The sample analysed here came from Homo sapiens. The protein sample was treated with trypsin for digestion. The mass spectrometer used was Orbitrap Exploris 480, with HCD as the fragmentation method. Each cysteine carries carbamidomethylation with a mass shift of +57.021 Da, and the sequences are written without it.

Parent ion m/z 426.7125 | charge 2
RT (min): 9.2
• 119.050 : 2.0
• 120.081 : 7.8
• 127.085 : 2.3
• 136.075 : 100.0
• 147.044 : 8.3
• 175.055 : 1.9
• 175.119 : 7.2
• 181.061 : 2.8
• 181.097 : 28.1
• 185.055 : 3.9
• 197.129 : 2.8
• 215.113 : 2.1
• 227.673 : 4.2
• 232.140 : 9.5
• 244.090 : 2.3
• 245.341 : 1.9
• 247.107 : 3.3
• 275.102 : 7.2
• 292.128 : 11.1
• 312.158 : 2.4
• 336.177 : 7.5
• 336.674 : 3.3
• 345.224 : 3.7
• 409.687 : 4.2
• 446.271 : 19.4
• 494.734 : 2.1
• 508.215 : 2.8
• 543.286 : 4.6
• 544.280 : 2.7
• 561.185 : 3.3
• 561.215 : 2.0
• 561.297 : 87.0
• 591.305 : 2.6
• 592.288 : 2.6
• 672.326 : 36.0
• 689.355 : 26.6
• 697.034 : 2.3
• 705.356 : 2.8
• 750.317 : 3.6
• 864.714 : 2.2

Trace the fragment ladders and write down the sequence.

The precursor m/z of 426.7125 at charge 2+ translates to a neutral mass of 851.410 Da.

The y series is read from the C-terminus and starts from water plus a proton (19.018):
y1 175.119: +156.101 = R
y2 232.140: +57.021 = G
y3 345.224: +113.084 = L/I
y4 446.271: +101.047 = T
y5 561.297: +115.026 = D
y6 689.355: +128.058 = Q
What is left from the last y ion to MH+: 163.06 = Y

For the matched peptide, YQDTIGR, the calculated mass is 851.414 Da. The mass differences alone cannot distinguish L from I.

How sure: 99%
Ion assignments:
ion	m/z
imm(Y)	136.075
y1	175.119
y2-NH3	215.113
y2	232.140
QD internal	244.090
b2-NH3	275.102
b2	292.128
y6-H2O++	336.177
y3	345.224
y4	446.271
y5-H2O	543.286
y5	561.297
y6-NH3	672.326
y6	689.355